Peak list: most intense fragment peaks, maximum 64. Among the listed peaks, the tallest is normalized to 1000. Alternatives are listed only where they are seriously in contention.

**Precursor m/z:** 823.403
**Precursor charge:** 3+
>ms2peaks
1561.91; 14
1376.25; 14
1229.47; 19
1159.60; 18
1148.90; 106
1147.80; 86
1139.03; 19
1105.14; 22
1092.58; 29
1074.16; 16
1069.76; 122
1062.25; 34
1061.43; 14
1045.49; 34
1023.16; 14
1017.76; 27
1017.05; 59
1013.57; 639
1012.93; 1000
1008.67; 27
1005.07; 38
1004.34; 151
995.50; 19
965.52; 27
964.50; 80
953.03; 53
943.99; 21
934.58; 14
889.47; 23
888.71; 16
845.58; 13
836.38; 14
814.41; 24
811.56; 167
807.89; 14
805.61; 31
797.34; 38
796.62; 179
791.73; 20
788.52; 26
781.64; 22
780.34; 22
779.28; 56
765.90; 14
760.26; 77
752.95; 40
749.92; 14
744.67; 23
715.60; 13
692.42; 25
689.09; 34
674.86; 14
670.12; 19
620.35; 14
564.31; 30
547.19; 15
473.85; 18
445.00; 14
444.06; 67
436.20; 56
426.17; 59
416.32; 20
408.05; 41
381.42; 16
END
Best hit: ATSALPPSHFYGFQGQSQQGGFR
Est. probability: 0.99
PTMs: none
Matched intensity: 55%
Bond coverage: 13 of 22
Protein: Os05g0566900 protein (Os05g0566900, B9FLN2)
Organism: Oryza sativa
Peaks accounted for: 416.32 (a5); 426.17 (b5-H2O); 436.20 (y4); 444.06 (b5); 445.00 (b5 isotope); 564.31 (y5); 689.09 (b13++); 692.42 (y6); 752.95 (b14++); 779.28 (y7); 780.34 (y7 isotope); 781.64 (b15++); 943.99 (b18-H2O++); 953.03 (b18++); 964.50 (y9 or y17++); 1004.34 (y18-H2O++ or y18-NH3++); 1012.93 (y18++); 1017.05 (b19++); 1045.49 (b20++); 1069.76 (y19++); 1092.58 (y10); 1105.14 (y20++); 1147.80 (b22++); 1148.90 (y21++)

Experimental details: Species: Oryza sativa. Sample conditions: material: undifferentiated cultured cells; extract: tryptic digest; fraction: IEF fraction 5. Digestion protease: trypsin. Spectra were acquired on LTQ Orbitrap. Fragment tolerance: 0.5 m/z.